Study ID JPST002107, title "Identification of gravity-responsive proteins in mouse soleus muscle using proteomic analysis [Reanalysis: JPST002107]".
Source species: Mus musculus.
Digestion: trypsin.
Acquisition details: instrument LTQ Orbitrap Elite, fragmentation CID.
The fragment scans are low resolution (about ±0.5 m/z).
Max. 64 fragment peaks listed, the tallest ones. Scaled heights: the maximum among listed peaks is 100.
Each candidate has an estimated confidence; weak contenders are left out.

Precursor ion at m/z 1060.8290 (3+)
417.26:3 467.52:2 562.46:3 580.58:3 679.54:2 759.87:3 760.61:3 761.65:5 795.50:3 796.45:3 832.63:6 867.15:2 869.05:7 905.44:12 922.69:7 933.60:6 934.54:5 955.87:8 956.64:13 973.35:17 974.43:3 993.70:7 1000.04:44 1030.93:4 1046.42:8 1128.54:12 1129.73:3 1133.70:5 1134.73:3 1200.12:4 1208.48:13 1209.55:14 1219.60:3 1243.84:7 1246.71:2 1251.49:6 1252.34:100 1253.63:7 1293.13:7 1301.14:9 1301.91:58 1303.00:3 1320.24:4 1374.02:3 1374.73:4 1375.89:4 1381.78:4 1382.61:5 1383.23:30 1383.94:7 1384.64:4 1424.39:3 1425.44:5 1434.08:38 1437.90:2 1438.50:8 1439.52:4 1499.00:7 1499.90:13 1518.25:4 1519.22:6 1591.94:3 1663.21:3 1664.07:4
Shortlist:
* AIMTYVSC(cam)FYHAFAGAEQAETAANRIC(cam)K - very strong
Mods: carbamidomethylation on C8 and carbamidomethylation on C27; Molecular formula: C139H210N38O42S3; Calculated mass: 3179.4627 Da; Matched intensity: 14%; Observed mass: 3179.465 Da; Residues whose order the peaks leave open: A1-T4, S7-Y10, H11-A12, G15-Q18, A19-E20, T21-I26, C27-K28
What each peak is:
417.26,b4
679.54,b6
759.87,y14(2+)
795.50,y15(2+)
869.05,y16(2+)
933.60,y8
973.35,y18(2+)
1133.70,y10
1134.73,y10 iso1
1208.48,y21(2+) or a10
1251.49,y22(2+)
1301.14,y23(2+)
1382.61,y24(2+)
1437.90,b26(2+)